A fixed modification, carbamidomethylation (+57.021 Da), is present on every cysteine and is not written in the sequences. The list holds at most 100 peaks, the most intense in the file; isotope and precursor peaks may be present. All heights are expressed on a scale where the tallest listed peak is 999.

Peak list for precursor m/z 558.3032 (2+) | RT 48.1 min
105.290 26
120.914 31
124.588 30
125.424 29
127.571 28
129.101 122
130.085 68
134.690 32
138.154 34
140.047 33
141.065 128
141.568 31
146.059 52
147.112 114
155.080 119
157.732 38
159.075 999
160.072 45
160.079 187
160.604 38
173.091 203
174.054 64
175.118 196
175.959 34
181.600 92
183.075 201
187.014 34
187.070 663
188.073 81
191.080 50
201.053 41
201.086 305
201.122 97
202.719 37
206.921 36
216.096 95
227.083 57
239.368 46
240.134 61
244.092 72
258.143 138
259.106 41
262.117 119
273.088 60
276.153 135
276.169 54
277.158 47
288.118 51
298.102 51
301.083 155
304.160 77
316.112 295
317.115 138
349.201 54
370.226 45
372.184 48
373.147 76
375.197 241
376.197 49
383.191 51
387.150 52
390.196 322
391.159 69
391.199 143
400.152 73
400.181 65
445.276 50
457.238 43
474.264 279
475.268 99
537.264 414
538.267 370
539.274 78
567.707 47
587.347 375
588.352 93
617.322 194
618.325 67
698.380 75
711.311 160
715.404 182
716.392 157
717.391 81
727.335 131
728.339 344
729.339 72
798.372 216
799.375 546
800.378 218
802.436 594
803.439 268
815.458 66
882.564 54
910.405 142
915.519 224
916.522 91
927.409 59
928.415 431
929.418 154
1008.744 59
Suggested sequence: EALSQLVAER (prob. 0.99)
PTMs: none | Calculated monoisotopic mass: 1114.5982 Da | Precursor mass error: -5.7 ppm | Share of listed intensity explained: 27% | Bond coverage: 8 of 9 | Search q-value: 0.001 | Precursor neutral mass: 1114.592 Da | Order taken from the database: E1-A2
What each peak is: 173.09 (a2), 175.12 (y1), 183.08 (b2-H2O), 201.09 (b2), 304.16 (y2), 349.20 (y6-H2O 2+), 375.20 (y3), 376.20 (y3 isotope), 383.19 (b4-H2O), 457.24 (y4-NH3), 474.26 (y4), 475.27 (y4 isotope), 587.35 (y5), 588.35 (y5 isotope), 698.38 (y6-NH3), 715.40 (y6), 802.44 (y7), 803.44 (y7 isotope), 915.52 (y8), 916.52 (y8 isotope)

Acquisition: The proteins underwent trypsin digestion. Instrument: Orbitrap Fusion Lumos, HCD.